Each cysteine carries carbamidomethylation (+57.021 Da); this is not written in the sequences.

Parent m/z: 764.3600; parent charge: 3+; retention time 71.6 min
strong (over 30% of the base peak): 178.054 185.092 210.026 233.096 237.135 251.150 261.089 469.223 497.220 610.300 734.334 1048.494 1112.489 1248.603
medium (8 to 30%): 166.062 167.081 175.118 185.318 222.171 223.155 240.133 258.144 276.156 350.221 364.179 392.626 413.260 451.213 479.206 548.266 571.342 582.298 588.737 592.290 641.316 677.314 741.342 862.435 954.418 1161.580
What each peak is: y_2 = 276.156, y_5 = 548.266, y_6 = 677.314, y_7 = 734.334, y_8 = 862.435, y_10 = 1048.494, y_11 = 1161.580, y_12 = 1248.603, b_2 = 261.089, b_4 = 497.220, b_5 = 610.300, b_6 = 741.342, y_2-H2O = 258.144, b_4-H2O = 479.206, b_5-H2O = 592.290, b_9-H2O = 954.418, b_11-H2O = 1112.489, a_2 = 233.096, a_4 = 469.223, int. HL-CO = 223.155, int. VH = 237.135, int. HL = 251.150, int. VHL = 350.221
Proposed peptides: {"EMVHLMGSSASLGEKGEGNTEK": "99%"}
Elemental formula: C93H155N27O36S2 | Calculated monoisotopic mass: 2290.0569 Da | Intensity explained: 68% | Cleavages seen: 12 of 21 | Protein's organism: Leishmania tarentolae | Measured neutral mass: 2290.058 Da

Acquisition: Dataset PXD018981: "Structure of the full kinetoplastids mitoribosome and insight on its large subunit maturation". Species in the dataset: Leishmania tarentolae and Trypanosoma cruzi cruzi. Enzymatic digestion was performed using trypsin. Data were collected with HCD fragmentation on Q Exactive.